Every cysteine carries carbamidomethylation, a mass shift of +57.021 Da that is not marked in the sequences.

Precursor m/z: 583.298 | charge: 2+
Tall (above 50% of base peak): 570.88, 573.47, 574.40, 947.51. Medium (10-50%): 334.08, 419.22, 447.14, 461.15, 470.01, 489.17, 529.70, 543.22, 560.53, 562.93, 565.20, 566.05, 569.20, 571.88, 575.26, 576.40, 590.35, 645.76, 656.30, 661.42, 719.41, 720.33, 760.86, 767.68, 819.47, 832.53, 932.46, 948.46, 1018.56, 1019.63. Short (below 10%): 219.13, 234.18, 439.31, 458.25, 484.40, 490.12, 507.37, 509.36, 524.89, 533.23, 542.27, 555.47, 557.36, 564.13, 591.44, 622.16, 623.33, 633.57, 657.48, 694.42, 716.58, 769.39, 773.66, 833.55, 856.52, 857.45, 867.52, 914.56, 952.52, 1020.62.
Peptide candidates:
* FADLEGWLSK [confident, 99%]
PTMs: none | Chemical formula: C55H80N12O16 | Backbone bonds with an ion: 9 of 9 | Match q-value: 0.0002 | Protein match: Lipoxygenase (KP509_04G079400, A0A8T2UUG6) | Position in protein: 76-85 | Taxon: Ceratopteris richardii | Measured neutral mass: 1164.581 Da | Stretches of unproven order: none
Explained peaks: b2 219.13, y2 234.18, b3 334.08, a4 419.22, b4 447.14, y4 533.23, precursor-H2O++ 574.40, b5 576.40, y5 590.35, y5 isotope 591.44, y6 719.41, y6 isotope 720.33, b7 819.47, y7 832.53, y7 isotope 833.55, b8-H2O 914.56, b8 932.46, y8 947.51, y8 isotope 948.46, y9 1018.56, b9 1019.63, b9 isotope 1020.62

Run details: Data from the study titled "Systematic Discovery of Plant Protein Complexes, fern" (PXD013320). The sample was prepared from Ceratopteris richardii. Conditions of this sample: run type: fraction series; material: frond extract; extract: native extract, size exclusion chromatography. For digestion, trypsin was used. The experiment used Orbitrap Fusion as its mass spectrometer. The fragment scans are low resolution (about ±0.5 m/z).